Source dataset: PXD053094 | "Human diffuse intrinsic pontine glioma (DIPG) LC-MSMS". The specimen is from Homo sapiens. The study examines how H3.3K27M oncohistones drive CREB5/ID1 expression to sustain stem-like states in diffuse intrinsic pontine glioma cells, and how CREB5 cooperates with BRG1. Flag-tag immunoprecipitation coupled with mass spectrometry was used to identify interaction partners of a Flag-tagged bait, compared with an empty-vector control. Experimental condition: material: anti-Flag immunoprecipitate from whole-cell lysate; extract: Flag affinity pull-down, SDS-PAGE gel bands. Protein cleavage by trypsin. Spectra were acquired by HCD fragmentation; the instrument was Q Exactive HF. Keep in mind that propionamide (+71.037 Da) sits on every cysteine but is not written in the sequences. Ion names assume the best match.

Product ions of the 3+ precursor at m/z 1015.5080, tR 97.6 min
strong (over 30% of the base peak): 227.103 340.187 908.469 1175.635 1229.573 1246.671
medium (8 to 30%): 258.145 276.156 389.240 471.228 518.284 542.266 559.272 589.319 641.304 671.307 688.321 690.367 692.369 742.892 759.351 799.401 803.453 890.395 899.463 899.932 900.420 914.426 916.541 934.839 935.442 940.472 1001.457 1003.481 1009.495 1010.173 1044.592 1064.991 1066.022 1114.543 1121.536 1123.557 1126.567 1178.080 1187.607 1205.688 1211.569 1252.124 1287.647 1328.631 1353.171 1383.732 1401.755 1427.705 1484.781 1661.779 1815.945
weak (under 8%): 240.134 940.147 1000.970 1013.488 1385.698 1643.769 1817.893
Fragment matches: 276.156 y2, 389.240 y3, 518.284 y4, 589.319 y5, 690.367 y6, 803.453 y7, 916.541 y8, 1044.592 y9, 1175.635 y10, 1246.671 y11, 1383.732 y12, 692.369 y12^2, 1484.781 y13, 742.892 y13^2, 1815.945 y16, 908.469 y16^2, 1123.557 y20^2, 1187.607 y21^2, 1252.124 y22^2, 1287.647 y23^2, 1353.171 y24^2, 227.103 b2, 340.187 b3, 471.228 b4, 542.266 b5, 671.307 b6, 799.401 b7, 914.426 b8, 1001.457 b9, 1114.543 b10, 1229.573 b11, 1661.779 b15, 899.932 b16^2, 935.442 b17^2, 1000.970 b18^2, 1064.991 b19^2, 1121.536 b20^2, 1178.080 b21^2, 1328.631 b24^2, 258.145 y2-H2O, 899.463 y16-H2O^2, 1211.569 b11-H2O, 1643.769 b15-H2O, 1009.495 precursor-H2O^3, 641.304 PSFTHA internal
Possible sequences:
1. PELMAEKDSLDPSFTHAMQLLTAEIEK: 99%
Formula: C133H214N32O45S2
Calculated monoisotopic mass: 3043.4882 Da
Precursor error: +4.6 ppm
Matched intensity: 81%
Protein match: KH domain-containing, RNA-binding, signal transduction-associated protein 1 (KHDRBS1, Q07666)
Protein positions: 105-131
Species: Homo sapiens